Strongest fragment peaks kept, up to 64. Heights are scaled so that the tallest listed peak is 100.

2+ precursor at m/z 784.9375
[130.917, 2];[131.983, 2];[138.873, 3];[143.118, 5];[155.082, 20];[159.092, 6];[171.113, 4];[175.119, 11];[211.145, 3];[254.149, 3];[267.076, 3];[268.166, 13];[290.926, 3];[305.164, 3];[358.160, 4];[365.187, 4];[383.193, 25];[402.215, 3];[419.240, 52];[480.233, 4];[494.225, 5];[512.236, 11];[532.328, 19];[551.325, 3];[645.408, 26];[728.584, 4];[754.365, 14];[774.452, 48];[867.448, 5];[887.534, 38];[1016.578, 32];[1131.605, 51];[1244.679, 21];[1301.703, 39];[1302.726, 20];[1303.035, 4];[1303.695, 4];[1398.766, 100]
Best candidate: VAPGLN(+0.98)ELEIIPFR, high
Molecular formula: C73H117N17O21
Monoisotopic mass: 1567.8610 Da
Share of listed intensity explained: 86%
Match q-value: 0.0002
Protein match: Bifunctional 3'-phosphoadenosine 5'-phosphosulfate synthase isoform X1 (LOC113502400, A0A7E5WGC3)
Taxon: Trichoplusia ni
Neutral mass: 1567.860 Da
Residues whose order the peaks leave open: V1-A2, P12-F13
Interpreted peaks: 175.119 [y1], 419.240 [y3], 532.328 [y4], 645.408 [y5], 774.452 [y6], 887.534 [y7], 1016.578 [y8], 1131.605 [y9], 1244.679 [y10], 1301.703 [y11], 1398.766 [y12], 171.113 [b2], 268.166 [b3], 305.164 [y2-NH3], 402.215 [y3-NH3], 143.118 [a2], 155.082 [int(PG)], 211.145 [int(IP)], 358.160 [int(LN(+0.98)E)], 383.193 [int(PGLN(+0.98))], 512.236 [int(PGLN(+0.98)E)]

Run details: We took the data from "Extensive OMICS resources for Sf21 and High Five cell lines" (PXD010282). Species in the dataset: Spodoptera frugiperda and Trichoplusia ni. The sample: strain: High Five; material: cells; extract: tryptic peptides, high pH reversed-phase prefractionated; method: MaxQuant Andromeda peak list, HCD FTMS. Digestion of the proteins employed trypsin. Charge deconvolution was applied to those fragments whose charge was readable.